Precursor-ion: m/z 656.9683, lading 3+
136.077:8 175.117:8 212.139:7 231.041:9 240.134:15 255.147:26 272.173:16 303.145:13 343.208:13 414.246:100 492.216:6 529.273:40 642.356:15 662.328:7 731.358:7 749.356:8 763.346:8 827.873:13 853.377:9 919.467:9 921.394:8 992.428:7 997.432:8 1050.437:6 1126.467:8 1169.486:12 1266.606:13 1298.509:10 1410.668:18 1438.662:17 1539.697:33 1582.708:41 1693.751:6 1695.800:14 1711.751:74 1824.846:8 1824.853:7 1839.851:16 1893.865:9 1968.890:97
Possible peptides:
1. GSIGDYRVAC(gsh)LDAAPR (fairly high, 90%)
Elemental formula: C80H129N25O29S2
Monoisotopic mass: 1967.8829 Da
Error: +0.1 ppm
Backbone bonds with an ion: 12 of 15
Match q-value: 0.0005
Observed mass: 1967.883 Da
Order taken from the database: G1-S2, Y6-R7, V8-A9
Fragment assignments: 136.077 is imm. Y, 175.117 is y1, 240.134 is b3-H2O, 255.147 is y2-NH3, 272.173 is y2, 343.208 is y3, 414.246 is y4, 529.273 is y5, 642.356 is y6, 731.358 is b7-H2O, 749.356 is b7, 827.873 is y12++, 919.467 is b9, 1050.437 is y7, 1539.697 is y11, 1693.751 is y13-H2O, 1711.751 is y13, 1824.846 is y14, 1893.865 is y15-H2O, 1968.890 is precursor

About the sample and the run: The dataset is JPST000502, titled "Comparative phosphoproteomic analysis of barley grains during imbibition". Sample conditions: organism: Hordeum vulgare; strain: Golden Promise; material: embryo; extract: phosphopeptide enrichment (HAMMOC, titania). The digest was prepared with trypsin. Instrument for these spectra: TripleTOF 5600.